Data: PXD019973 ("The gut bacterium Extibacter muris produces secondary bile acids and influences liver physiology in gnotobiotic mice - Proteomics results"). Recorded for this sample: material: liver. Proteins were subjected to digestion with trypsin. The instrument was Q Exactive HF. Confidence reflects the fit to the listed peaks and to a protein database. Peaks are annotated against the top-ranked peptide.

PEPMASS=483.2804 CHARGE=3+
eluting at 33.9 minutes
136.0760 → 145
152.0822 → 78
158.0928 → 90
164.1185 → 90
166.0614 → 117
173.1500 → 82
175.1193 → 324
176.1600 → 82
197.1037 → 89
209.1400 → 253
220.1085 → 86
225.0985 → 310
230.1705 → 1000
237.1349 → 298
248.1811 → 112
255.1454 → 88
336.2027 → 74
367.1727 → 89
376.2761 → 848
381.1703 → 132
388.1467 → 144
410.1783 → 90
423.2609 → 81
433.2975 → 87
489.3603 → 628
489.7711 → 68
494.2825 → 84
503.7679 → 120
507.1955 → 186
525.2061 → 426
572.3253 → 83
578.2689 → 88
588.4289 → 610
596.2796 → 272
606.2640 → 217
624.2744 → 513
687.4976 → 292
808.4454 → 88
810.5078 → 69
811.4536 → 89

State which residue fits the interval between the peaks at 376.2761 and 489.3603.
Observed 113.0842, residue mass 113.0841, matched to leucine or isoleucine (L/I).

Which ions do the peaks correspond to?
376.28 (y1), 489.36 (y2), 588.43 (y3), 687.50 (y4), 225.10 (b2), 410.18 (b4), 525.21 (b5), 624.27 (b6), 381.17 (b7++), 507.20 (b5-H2O), 606.26 (b6-H2O), 197.10 (a2), 596.28 (a6), 209.14 (int(VH-CO)), 237.13 (int(VH)), 336.20 (int(VHV)), 388.15 (int(SGQD)), 230.17 (tag ion)

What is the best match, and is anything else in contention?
{"HSGQDVHVVLK[TMT6plex]": "near certain"}

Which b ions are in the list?
b2, b4, b5, b6 and b7.

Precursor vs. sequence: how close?
The mass error is +3.3 ppm, as the calculated m/z is 483.2788.